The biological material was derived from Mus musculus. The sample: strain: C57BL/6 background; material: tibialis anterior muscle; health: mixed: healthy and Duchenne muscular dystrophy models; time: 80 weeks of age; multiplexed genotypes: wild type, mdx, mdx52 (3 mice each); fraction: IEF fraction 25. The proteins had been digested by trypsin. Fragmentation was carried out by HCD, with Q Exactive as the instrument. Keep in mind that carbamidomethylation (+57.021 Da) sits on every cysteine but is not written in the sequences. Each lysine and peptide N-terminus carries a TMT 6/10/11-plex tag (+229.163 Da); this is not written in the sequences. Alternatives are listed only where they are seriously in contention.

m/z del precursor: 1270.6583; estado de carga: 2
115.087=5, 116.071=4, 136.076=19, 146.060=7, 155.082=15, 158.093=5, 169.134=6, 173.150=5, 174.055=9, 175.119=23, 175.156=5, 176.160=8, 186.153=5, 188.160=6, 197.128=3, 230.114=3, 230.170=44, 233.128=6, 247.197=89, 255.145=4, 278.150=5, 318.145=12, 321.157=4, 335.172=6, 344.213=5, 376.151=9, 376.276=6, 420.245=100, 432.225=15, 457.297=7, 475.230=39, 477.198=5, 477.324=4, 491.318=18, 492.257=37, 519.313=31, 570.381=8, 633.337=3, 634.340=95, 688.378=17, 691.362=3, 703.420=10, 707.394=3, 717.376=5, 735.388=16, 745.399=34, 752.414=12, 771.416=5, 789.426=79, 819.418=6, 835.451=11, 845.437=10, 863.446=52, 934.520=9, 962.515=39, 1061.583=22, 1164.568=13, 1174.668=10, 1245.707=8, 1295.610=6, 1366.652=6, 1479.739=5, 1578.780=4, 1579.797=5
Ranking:
#1 W[Trp->Kynurenin]VDTQVVLAMPYDTPVPGYR | 0.90
Mods: oxidation to kynurenine on W1 | Calculated monoisotopic mass: 2539.2984 Da | Precursor mass error: +1.4 ppm | Intensity explained: 73% | Bond coverage: 14 of 19 | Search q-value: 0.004 | Stretches of unproven order: P11-D13, P15-V16, P17-Y19
Assignments:
| m/z | ion |
|---|---|
| 136.076 | imm. Y |
| 155.082 | internal PG |
| 158.093 | y1-17 |
| 169.134 | internal PV-28 |
| 175.119 | y1 |
| 197.128 | internal PV |
| 230.114 | internal TQ |
| 230.170 | intact tag |
| 318.145 | internal PGY |
| 321.157 | y2-17 |
| 376.151 | internal PYD |
| 420.245 | b1 |
| 475.230 | y4-17 |
| 477.198 | internal PYDT |
| 491.318 | a2 |
| 492.257 | y4 |
| 519.313 | b2 |
| 634.340 | b3 |
| 688.378 | y6 |
| 707.394 | a4 |
| 717.376 | b4-18 |
| 735.388 | b4 |
| 771.416 | y7-18 |
| 789.426 | y7 |
| 835.451 | a5 |
| 845.437 | b5-18 |
| 863.446 | b5 |
| 934.520 | a6 |
| 962.515 | b6 |
| 1061.583 | b7 |
| 1164.568 | y10 |
| 1174.668 | b8 |
| 1245.707 | b9 |
| 1295.610 | y11 |
| 1366.652 | y12 |
| 1479.739 | y13 |